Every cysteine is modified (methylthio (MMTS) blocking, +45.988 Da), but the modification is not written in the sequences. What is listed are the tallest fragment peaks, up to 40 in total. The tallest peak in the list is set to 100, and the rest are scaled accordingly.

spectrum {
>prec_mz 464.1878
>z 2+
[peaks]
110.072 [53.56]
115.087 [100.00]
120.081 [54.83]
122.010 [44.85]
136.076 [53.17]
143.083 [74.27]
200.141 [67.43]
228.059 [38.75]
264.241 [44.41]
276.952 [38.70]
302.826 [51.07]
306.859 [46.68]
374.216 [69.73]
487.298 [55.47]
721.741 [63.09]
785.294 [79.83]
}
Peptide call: AACCLAGAR (confidence 0.90)
Theoretical neutral mass: 926.3595 Da
Mass error: +1.7 ppm
Intensity explained: 41%
Bonds covered: 3 of 8
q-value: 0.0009
Taxon: Homo sapiens
Precursor neutral mass: 926.361 Da
Residues the ladder does not order: A6-R9
Matched peaks: 115.087 (a2), 143.083 (b2), 374.216 (y4), 487.298 (y5), 785.294 (y7)

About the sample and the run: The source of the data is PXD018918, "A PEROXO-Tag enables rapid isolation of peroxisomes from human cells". Species sampled: Homo sapiens. The sample: strain: HEK293T; material: whole-cell lysate; extract: none (whole-cell digest); pool: Control-PEROXO and HA-PEROXO cells combined, high pH fractionated. The protease used was trypsin. Spectra were acquired on Q Exactive HF-X.